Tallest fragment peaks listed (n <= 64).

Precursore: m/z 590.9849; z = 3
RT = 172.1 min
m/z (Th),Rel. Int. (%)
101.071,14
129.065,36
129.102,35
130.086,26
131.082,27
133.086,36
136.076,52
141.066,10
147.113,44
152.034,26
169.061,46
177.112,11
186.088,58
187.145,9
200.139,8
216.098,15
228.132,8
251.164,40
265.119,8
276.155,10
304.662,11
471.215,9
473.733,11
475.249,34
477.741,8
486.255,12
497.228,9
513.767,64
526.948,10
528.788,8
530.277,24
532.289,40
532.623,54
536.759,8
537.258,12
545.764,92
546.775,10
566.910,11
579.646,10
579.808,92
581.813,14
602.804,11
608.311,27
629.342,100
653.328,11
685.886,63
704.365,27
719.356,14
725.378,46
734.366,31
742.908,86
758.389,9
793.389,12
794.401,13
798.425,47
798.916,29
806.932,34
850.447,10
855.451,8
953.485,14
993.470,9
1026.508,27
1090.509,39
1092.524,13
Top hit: ASQNLVVLAREDAGAEK (confidence 99%)
Formula: C74H127N23O27; Neutral mass: 1769.933 Da
Annotated peaks: 147.113 y1 +K, 276.155 y2 +E, 475.249 y5 +AGA, 473.733 y9^2, 530.277 y10^2 +L, 579.808 y11^2 +V, 629.342 y12^2 +V, 685.886 y13^2 +L, 742.908 y14^2 +N, 806.932 y15^2 +Q, 850.447 y16^2 +S, 129.102 y1-H2O, 130.086 y1-NH3, 798.425 y15-NH3^2, 141.066 b2-H2O, 704.365 b14-NH3^2, 131.082 a2, 101.071 Imm-Q

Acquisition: Organism of origin: Homo sapiens. Recorded for this sample: material: colorectal tissue, microdissected cells (FFPE); clinical group: normal mucosa. Enzymatic digestion was performed using trypsin. Ion dissociation was performed by HCD.